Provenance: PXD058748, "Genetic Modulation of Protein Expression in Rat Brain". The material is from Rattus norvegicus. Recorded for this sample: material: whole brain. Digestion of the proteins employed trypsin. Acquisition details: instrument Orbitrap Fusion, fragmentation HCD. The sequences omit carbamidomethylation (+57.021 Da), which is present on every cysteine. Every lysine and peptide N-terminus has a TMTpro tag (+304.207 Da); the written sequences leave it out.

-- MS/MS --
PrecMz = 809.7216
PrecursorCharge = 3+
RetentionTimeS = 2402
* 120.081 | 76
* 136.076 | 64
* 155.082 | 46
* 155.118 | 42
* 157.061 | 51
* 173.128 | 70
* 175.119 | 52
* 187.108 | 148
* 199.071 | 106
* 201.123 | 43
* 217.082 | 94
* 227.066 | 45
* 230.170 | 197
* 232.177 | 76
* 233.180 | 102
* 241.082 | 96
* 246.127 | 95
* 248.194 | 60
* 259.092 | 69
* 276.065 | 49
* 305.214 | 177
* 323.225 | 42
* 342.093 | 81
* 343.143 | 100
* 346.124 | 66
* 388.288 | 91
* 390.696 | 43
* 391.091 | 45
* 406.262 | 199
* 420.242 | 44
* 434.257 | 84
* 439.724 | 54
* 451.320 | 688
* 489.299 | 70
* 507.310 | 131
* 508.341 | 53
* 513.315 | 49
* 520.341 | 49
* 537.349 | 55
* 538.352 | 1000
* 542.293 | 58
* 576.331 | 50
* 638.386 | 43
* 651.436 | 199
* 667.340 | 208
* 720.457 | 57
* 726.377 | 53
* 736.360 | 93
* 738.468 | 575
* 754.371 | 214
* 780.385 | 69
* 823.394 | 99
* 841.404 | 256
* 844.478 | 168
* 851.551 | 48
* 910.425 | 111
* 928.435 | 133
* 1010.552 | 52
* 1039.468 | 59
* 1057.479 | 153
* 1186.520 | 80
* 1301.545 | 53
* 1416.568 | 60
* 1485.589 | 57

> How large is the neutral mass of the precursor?
2426.143 Da; that is (m/z − 1.00728) times 3.

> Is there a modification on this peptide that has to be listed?
No.

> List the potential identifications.
TTCSSSEEDDCISLSK (confident)

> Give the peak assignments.
173.128 -> internal-IS-CO; 199.071 -> internal-SE-H2O; 201.123 -> internal-IS; 217.082 -> internal-SE; 241.082 -> internal-EE-H2O; 259.092 -> internal-EE; 276.065 -> internal-DC; 305.214 -> tag ion; 346.124 -> internal-SEE; 391.091 -> internal-DDC; 406.262 -> b1; 451.320 -> y1; 489.299 -> b2-H2O; 507.310 -> b2; 520.341 -> y2-H2O; 538.352 -> y2; 651.436 -> y3; 667.340 -> b3; 720.457 -> y4-H2O; 726.377 -> a4; 736.360 -> b4-H2O; 738.468 -> y4; 754.371 -> b4; 823.394 -> b5-H2O; 841.404 -> b5; 851.551 -> y5; 910.425 -> b6-H2O; 928.435 -> b6; 1039.468 -> b7-H2O; 1057.479 -> b7; 1186.520 -> b8; 1301.545 -> b9; 1416.568 -> b10

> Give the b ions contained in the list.
b1, b2, b3, b4, b5, b6, b7, b8, b9 and b10.

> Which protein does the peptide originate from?
Mitochondrial fission regulator 1-like (Mtfr1l, Q5XII9), residues 217 to 232; the same sequence is also encoded elsewhere (other genes: 1).

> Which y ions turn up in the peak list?
y1, y2, y3, y4 and y5.